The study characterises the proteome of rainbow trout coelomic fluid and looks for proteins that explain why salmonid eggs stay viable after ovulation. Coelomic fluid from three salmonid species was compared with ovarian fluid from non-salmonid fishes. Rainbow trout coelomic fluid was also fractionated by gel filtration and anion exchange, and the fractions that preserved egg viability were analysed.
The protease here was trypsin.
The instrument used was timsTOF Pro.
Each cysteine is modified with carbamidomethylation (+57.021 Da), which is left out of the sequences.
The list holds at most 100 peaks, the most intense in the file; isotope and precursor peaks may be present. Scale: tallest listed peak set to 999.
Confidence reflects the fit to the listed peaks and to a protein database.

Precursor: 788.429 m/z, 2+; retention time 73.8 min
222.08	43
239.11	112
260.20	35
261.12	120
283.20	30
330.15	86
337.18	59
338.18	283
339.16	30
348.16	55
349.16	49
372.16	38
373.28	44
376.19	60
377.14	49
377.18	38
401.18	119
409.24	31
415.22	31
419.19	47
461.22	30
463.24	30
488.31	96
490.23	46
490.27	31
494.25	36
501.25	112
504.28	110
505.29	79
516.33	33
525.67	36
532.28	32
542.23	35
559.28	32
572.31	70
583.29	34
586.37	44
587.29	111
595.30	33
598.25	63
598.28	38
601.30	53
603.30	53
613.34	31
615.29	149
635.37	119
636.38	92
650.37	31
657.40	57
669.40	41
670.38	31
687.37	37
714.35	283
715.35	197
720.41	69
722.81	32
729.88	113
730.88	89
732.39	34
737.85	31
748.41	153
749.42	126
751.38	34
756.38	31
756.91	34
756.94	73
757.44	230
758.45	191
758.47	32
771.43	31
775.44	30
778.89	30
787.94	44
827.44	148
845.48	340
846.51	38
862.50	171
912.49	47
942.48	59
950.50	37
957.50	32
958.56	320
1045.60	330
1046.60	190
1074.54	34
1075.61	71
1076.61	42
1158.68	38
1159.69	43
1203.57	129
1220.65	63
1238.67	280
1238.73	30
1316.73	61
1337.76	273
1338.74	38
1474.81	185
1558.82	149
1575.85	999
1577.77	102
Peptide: THVYNVLNFDLIK
Reliability: 99%
Molecular formula: C74H114N18O20; Explained intensity: 49%; Backbone bonds with an ion: 11 of 12; Residues the ladder does not order: I12-K13
Peak assignments:
b2: 239.11
y2: 260.20
b3: 338.18
y3: 373.28
internal FDL: 376.19
internal NFD: 377.14
internal VYN: 377.18
y4: 488.31
internal LNFD: 490.23
internal YNVL: 490.27
b4: 501.25
b5-NH3: 598.25
b5: 615.29
y5: 635.37
y5 13C: 636.38
b6: 714.35
b6 13C: 715.35
y6-NH3: 732.39
b7: 827.44
y7-NH3: 845.48
y7: 862.50
y9: 1075.61
y9 13C: 1076.61
b10: 1203.57
y10-H2O: 1220.65
y10: 1238.67
y11: 1337.76
y12: 1474.81
p: 1575.85
Looks chimeric with: M[Oxidation]LSALSLSTAAQIVR (2+, m/z 788.94): b4 419.19, b5 532.28, y5 586.37, y7 758.45, y9 958.56, y10 1045.60, y11 1158.68